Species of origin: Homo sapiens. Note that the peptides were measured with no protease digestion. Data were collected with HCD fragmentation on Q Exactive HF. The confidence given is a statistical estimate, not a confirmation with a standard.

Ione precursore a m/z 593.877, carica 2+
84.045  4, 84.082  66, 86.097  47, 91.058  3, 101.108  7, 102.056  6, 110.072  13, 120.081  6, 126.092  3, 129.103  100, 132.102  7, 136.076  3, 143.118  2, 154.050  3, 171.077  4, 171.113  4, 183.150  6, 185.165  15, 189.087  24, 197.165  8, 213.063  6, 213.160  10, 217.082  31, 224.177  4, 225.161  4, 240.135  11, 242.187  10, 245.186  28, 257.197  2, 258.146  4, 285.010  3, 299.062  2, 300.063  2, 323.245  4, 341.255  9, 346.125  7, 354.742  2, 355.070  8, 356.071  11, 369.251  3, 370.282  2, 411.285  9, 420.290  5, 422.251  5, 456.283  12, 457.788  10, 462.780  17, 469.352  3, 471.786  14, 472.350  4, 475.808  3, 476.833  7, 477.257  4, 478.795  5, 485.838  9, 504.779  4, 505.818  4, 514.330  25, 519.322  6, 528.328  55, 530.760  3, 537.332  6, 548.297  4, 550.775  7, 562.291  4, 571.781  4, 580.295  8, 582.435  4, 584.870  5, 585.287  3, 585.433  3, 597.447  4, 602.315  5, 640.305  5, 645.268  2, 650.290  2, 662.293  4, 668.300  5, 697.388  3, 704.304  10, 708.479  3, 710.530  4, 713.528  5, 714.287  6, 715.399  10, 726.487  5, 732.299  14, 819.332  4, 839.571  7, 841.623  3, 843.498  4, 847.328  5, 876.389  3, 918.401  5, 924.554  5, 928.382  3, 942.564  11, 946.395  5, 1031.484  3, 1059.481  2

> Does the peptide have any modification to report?
Nope.

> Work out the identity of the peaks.
y1 +L 132.102, y2 +I 245.186, y4 +KV 472.350, y5 +I 585.433, y6 +K 713.528, y7 +K 841.623, y8++ +E 485.838, b2 +SE 217.082, b3 +E 346.125, b5 +KK 602.315, b6 +I 715.399, b7 +K 843.498, b7++ 422.251, b8 +V 942.564, b8++ 471.786, b9++ +I 528.328, y8-H2O++ 476.833, b5-NH3 585.287, b6-H2O 697.388, b8-H2O 924.554, b8-H2O++ 462.780, b9-H2O++ 519.322, a2 189.087, precursor-H2O++ 584.870, int. IKV 341.255, int. KKI 370.282, int. KIKV 469.352, immonium E-H2O 84.045, immonium K-NH3 84.082, immonium L/I 86.097, immonium K 101.108, immonium E 102.056

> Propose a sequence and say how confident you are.
SEEKKIKVIL
Conf.: almost certain, 99%

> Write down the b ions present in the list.
b2, b3, b5, b6, b7, b8 and b9.

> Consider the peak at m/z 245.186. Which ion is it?
The peak at m/z 245.186 is the ion y2, which here means the last 2 residues (IL), charge 1+.

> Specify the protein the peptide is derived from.
Tyrosine-protein kinase JAK1 (JAK1, P23458), residues 612 to 621.